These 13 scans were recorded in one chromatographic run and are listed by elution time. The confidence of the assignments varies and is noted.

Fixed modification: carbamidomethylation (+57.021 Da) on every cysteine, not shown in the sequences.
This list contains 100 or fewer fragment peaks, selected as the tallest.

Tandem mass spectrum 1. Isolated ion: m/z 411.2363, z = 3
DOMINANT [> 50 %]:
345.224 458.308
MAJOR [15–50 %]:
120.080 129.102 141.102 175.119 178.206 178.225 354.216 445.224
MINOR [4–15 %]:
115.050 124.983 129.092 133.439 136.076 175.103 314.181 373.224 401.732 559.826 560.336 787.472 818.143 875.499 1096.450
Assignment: K(gg)AMSK(gg)LGLR - 0.75; or another sequence or form - 0.25
Observed mass: 1230.687 Da
Labelled peaks:
ion	m/z
y1	175.119
y3	345.224
y4	458.308
y6	787.472
b2	314.181
b3	445.224

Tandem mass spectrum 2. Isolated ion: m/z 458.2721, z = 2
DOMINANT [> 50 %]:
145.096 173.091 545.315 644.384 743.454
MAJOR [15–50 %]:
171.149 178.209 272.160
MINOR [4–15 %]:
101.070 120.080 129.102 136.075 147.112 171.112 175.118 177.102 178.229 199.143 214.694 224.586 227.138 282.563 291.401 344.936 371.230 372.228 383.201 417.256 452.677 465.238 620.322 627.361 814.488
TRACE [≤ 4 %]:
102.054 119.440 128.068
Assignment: TAVVQK(gg)R - 0.99
Monoisotopic mass: 914.5298 Da
Share of listed intensity explained: 75%
Backbone bonds with an ion: 6 of 6
From protein: Small ribosomal subunit protein uS3 (RPS3, P23396)
Observed mass: 914.530 Da
Labelled peaks:
ion	m/z
y1	175.118
y2	417.256
y3	545.315
y4	644.384
y5	743.454
y5²⁺	372.228
y6	814.488
b2	173.091
b3	272.160
b4	371.230
y4-NH3	627.361
a2	145.096
int(AV)	171.112
int(VV-CO)	171.149
int(VV)	199.143
imm Q	101.070

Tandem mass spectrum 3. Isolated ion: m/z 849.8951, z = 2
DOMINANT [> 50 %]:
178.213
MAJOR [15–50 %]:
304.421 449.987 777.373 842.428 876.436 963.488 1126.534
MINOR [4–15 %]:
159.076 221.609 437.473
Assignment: SAEN(deam)GIYSVSGDEK(gg)K - 0.90
Monoisotopic mass: 1697.7744 Da
Share of listed intensity explained: 30%
Backbone bonds with an ion: 4 of 14
From protein: Sodium- and chloride-dependent creatine transporter 1 (SLC6A8, P48029)
Observed mass: 1697.776 Da
Labelled peaks:
ion	m/z
y6	777.373
y7	876.436
y9	1126.534
b2	159.076

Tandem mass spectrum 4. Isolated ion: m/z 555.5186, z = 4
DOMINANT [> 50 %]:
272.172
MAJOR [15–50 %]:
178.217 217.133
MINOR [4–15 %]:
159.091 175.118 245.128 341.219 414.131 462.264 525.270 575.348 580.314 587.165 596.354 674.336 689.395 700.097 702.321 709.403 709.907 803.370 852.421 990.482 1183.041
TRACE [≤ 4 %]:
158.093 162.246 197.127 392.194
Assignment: PFFIDHNTK(gg)TTTWEDPR - 0.90
Monoisotopic mass: 2218.0443 Da
Share of listed intensity explained: 58%
Backbone bonds with an ion: 7 of 16
Observed mass: 2218.045 Da
Labelled peaks:
ion	m/z
y1	175.118
y2	272.172
y5	702.321
y6	803.370
b2	245.128
b3	392.194
b13²⁺	852.421
y1-NH3	158.093
a2	217.133
imm W	159.091

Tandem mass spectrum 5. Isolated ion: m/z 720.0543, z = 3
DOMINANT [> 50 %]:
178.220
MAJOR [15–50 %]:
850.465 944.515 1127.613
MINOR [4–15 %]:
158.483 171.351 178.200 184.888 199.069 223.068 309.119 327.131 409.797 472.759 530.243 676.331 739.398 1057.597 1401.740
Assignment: ESQISAEIELLPTNDK(gg)KK with an M+1 precursor - 0.30; or ESQISAEIELLPTNDKK(gg)K with an M+1 precursor - 0.30; or another sequence or form - 0.40
Observed mass: 2157.141 Da (M+1 peak)
Labelled peaks, taking the likeliest candidate:
ion	m/z
y7	944.515
y7²⁺	472.759
y8	1057.597
y14²⁺	850.465
b2-H2O	199.069
b3-H2O	327.131

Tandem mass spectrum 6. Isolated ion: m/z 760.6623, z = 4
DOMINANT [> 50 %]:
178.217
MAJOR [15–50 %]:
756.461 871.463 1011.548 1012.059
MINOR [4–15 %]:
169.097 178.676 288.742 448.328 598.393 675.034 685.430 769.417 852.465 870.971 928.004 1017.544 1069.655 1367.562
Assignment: NLKEQGVTFPAIGSQAAEQAK(gg)ASPALVAK with an M+1 precursor - 0.90
Monoisotopic mass: 3037.6196 Da
Share of listed intensity explained: 33%
Backbone bonds with an ion: 7 of 28
From protein: Signal transducing adapter molecule 1 (STAM, Q92783)
Observed mass: 3038.620 Da (M+1 peak)
Labelled peaks:
ion	m/z
y6	598.393
y7	685.430
y8	756.461
y10	1069.655
y17²⁺	870.971
y20²⁺	1011.548
b7	769.417
b9	1017.544
b8-H2O	852.465

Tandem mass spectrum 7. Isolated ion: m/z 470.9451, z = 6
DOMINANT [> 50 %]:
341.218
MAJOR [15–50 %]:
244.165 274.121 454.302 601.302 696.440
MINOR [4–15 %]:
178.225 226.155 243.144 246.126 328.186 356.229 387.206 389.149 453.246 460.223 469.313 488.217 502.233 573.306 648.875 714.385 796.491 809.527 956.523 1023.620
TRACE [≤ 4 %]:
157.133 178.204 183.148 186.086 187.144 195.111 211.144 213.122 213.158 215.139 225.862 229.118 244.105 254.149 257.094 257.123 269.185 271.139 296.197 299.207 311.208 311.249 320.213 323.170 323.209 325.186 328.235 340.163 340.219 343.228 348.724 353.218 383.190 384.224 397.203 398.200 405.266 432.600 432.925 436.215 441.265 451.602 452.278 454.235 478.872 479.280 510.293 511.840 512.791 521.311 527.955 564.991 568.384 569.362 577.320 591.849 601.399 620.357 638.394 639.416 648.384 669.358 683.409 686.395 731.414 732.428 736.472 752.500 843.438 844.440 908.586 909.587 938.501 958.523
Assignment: unidentified
Observed mass: 2819.627 Da

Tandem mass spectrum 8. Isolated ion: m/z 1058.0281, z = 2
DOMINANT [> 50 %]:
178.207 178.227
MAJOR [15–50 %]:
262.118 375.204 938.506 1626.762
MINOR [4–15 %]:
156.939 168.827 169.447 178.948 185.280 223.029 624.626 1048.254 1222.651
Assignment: FNLIDDSSGNLASVTYK(gg)R with an M+1 precursor - 0.90
Monoisotopic mass: 2113.0440 Da
Share of listed intensity explained: 31%
Backbone bonds with an ion: 5 of 17
From protein: Sodium-dependent neutral amino acid transporter B(0)AT2 (SLC6A15, Q9H2J7)
Observed mass: 2114.042 Da (M+1 peak)
Labelled peaks:
ion	m/z
y7	938.506
y10	1222.651
y14	1626.762
b2	262.118
b3	375.204

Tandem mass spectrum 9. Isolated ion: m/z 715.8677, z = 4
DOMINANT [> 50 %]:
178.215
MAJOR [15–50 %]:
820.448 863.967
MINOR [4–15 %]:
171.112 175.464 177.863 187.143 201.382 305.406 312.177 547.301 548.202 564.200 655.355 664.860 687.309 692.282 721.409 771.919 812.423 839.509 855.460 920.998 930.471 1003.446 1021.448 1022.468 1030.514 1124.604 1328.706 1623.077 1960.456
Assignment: KFN(deam)GEDIDTISPTLGFNIK(gg)TLEHR - 0.90
Monoisotopic mass: 2859.4403 Da
Share of listed intensity explained: 47%
Backbone bonds with an ion: 10 of 23
From protein: ADP-ribosylation factor-like protein 2 (ARL2, P36404)
Observed mass: 2859.442 Da
Labelled peaks:
ion	m/z
y2	312.177
y5	655.355
y8	1124.604
y10	1328.706
y10²⁺	664.860
y11²⁺	721.409
y12²⁺	771.919
y13²⁺	820.448
y13³⁺	547.301
y14²⁺	863.967
b6	692.282
b9	1021.448
y14-NH3²⁺	855.460
b9-H2O	1003.446
int(LG)	171.112

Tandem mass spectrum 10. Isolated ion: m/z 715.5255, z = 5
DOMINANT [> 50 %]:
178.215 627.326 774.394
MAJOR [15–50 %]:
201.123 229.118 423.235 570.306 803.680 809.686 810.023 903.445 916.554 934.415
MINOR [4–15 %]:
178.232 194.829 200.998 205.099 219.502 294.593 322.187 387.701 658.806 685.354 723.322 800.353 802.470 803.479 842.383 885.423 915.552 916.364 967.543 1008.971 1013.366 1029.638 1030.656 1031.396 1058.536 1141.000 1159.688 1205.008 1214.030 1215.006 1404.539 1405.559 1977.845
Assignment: DIYDK(gg)YGKEGLN(deam)GGGGGGSHFDSPFEFGFTFR - 0.90
Monoisotopic mass: 3572.5909 Da
Share of listed intensity explained: 52%
Backbone bonds with an ion: 8 of 31
From protein: DnaJ homolog subfamily B member 6 (DNAJB6, O75190)
Observed mass: 3572.591 Da
Labelled peaks:
ion	m/z
y2	322.187
y3	423.235
y4	570.306
y5	627.326
y6	774.394
y6²⁺	387.701
y7	903.445
b2	229.118
b23²⁺	1214.030
b23³⁺	809.686
y7-H2O	885.423
b23-H2O²⁺	1205.008
a2	201.123
int(FG)	205.099
b23³⁺ M+1	810.023

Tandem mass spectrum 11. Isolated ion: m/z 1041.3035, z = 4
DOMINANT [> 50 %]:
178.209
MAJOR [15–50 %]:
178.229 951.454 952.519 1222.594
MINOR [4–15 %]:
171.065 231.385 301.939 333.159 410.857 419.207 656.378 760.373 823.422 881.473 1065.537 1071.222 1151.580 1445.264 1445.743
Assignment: VK(gg)ATAAPAGAPPQPQDLEFTKLPN(deam)GLVIASLENYSPVSR - 0.30; or VK(gg)ATAAPAGAPPQPQDLEFTKLPNGLVIASLENYSPVSR with an M+1 precursor - 0.25; or another sequence or form - 0.45
Observed mass: 4161.185 Da
Labelled peaks, taking the likeliest candidate:
ion	m/z
y8	951.454
y10	1151.580
y11	1222.594
b6	656.378
b9	881.473
b10	952.519

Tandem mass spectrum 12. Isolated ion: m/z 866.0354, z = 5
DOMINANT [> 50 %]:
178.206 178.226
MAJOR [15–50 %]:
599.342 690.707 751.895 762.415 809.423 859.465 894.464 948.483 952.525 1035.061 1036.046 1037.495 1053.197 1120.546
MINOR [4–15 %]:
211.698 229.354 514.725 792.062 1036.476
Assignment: VK(gg)DPTEEATPTPFGKDQDWPALAVDLAHHLQVSEDVVR with an M+1 precursor - 0.40; or VKDPTEEATPTPFGK(gg)DQDWPALAVDLAHHLQVSEDVVR with an M+1 precursor - 0.20; or another sequence or form - 0.40
Observed mass: 4325.141 Da (M+1 peak)
Labelled peaks, taking the likeliest candidate:
ion	m/z
y13²⁺	751.895
y14²⁺	809.423
y16²⁺	894.464
y19²⁺	1035.061

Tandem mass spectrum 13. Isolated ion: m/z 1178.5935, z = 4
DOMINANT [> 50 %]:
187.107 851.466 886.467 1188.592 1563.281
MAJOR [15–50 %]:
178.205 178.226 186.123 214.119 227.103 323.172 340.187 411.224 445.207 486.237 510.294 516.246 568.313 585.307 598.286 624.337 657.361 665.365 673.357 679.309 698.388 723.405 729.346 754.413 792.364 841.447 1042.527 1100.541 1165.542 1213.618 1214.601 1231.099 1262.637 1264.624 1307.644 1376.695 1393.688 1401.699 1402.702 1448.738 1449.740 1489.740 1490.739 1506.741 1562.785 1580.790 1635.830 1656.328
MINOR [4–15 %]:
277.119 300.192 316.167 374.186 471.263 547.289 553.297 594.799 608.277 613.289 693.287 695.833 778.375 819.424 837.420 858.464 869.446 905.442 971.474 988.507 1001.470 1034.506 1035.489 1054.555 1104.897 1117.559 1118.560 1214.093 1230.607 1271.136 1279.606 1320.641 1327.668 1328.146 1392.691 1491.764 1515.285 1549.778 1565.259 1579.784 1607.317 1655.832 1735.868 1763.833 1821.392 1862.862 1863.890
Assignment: NVPEIAVYPAFEAPPQYVLPTYEMAVK(gg)MPEK(gg)EPPPPYLPA - 0.35; or another sequence or form - 0.65
Observed mass: 4710.345 Da
Labelled peaks:
ion	m/z
y2	187.107
y3	300.192
y6	657.361
y7	754.413
y8	851.466
y12	1448.738
y13	1579.784
y26²⁺	1607.317
y27²⁺	1655.832
b2	214.119
b5	553.297
b6	624.337
b7	723.405
b8	886.467
b10	1054.555
b13	1401.699
y18-H2O²⁺	1117.559
y25-H2O²⁺	1549.778
b8-NH3	869.446
a2	186.123
int(PAF)	316.167
int(PPQ)	323.172
int(PEI)	340.187
int(PEIA)	411.224
int(PAFE)	445.207
int(PPYL)	471.263
int(PPQY)	486.237
int(PEIAV)	510.294
int(PAFEA)	516.246
int(PPPYL)	568.313
int(PPQYV)	585.307
int(PEK(gg)E)	598.286
int(PPPPYL)	665.365
int(PEIAVY)	673.357
int(PTYEMA)	693.287
int(PPQYVL)	698.388
b13 M+1	1402.702
y12 M+1	1449.740
y13 M+1	1580.790
y27²⁺ M+1	1656.328

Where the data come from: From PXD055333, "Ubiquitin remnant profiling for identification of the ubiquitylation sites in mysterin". The sample originates from Homo sapiens. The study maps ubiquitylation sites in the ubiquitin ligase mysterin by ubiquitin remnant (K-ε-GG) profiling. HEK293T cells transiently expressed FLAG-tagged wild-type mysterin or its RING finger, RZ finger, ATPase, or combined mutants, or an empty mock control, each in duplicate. Recorded for this sample: strain: HEK293T; material: cells; genotype: mysterin ATPase mutant (K2426A/K2775A) overexpression; extract: K-ε-GG ubiquitin remnant peptide enrichment. Enzyme used for proteolysis: trypsin. The peptide ions were fragmented by HCD; the mass spectrometer was Orbitrap Fusion Lumos.